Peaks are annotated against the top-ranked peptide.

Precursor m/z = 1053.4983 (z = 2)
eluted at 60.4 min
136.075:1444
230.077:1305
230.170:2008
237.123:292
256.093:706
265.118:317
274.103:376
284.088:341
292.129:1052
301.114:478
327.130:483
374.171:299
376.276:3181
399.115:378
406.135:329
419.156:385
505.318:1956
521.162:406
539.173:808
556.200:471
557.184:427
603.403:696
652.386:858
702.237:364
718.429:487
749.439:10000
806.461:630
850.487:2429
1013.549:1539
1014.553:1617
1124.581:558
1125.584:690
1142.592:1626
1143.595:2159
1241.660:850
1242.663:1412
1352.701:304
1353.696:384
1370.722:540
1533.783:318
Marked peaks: 749.439 is y4; 376.276 is y1; 850.487 is y5; 1143.595 is y7 isotope; 230.170 is intact tag; 505.318 is y2; 1142.592 is y7; 1014.553 is y6 isotope; 1013.549 is y6; 136.075 is imm(Y); 230.077 is b2; 292.129 is int YQ; 652.386 is y3; 1241.660 is y8; 256.093 is int DGT-H2O; 1125.584 is y7-H2O isotope; 1124.581 is y7-H2O; 301.114 is b3; 556.200 is b6-H2O; 557.184 is b6-NH3; 1353.696 is y9-NH3 isotope; 399.115 is b4-NH3; 274.103 is int DGT; 284.088 is b3-NH3; 265.118 is int TY; 1352.701 is y9-NH3; 374.171 is int PFE; 237.123 is int TY-CO
Interpretation: DNADGTYQVEYTPFEK(tmt), 99%
Molecular formula: C91[13C]4H137N20[15N]O33 | Monoisotopic mass: 2104.9792 Da | From protein: Filamin-B (Flnb, Q80X90) | Position in protein: 1284-1299 | Neutral mass: 2104.982 Da

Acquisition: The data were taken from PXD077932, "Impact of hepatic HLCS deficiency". The specimen is from Mus musculus. Sample details: run type: fraction series; material: liver; genotype: Hlcs floxed; time: 24 h fasted; tmt mix: eGFP-injected control and iCre-injected Hlcs liver knockout; fraction: 24. Proteins were proteolysed with trypsin. For these measurements the instrument was Orbitrap Fusion Lumos and fragmentation was done by HCD.